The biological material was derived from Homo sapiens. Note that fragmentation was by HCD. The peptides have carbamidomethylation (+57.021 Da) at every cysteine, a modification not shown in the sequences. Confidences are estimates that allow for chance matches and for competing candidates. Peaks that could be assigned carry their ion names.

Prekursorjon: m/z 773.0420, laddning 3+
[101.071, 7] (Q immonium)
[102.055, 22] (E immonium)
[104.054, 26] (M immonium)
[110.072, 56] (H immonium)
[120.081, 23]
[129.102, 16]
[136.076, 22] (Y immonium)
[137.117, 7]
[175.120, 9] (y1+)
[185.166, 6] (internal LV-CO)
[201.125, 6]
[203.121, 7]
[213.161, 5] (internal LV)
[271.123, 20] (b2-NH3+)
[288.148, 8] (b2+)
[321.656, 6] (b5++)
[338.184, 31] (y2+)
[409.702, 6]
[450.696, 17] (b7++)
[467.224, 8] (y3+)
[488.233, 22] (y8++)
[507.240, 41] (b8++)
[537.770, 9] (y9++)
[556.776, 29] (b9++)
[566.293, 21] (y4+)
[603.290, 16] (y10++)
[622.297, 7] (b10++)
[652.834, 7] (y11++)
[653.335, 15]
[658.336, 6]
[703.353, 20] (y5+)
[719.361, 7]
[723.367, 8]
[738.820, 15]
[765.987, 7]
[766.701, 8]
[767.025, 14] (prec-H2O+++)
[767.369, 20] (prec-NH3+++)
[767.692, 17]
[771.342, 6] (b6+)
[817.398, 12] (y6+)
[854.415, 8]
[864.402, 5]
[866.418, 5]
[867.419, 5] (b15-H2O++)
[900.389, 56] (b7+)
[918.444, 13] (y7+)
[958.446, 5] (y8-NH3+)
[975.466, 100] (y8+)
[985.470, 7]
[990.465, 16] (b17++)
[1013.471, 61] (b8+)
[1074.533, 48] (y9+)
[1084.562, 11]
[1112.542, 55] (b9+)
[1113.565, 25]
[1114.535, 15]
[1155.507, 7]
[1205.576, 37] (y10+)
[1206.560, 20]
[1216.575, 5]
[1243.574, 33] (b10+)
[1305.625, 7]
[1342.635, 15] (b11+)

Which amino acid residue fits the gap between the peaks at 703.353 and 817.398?
The residue matching the gap of 114.045 is asparagine (N), residue mass 114.043.

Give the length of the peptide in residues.
Number of residues: 19.

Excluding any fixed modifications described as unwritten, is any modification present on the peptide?
Nope.

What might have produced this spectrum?
MRPEQEELVMVGTNHVEYR - 0.99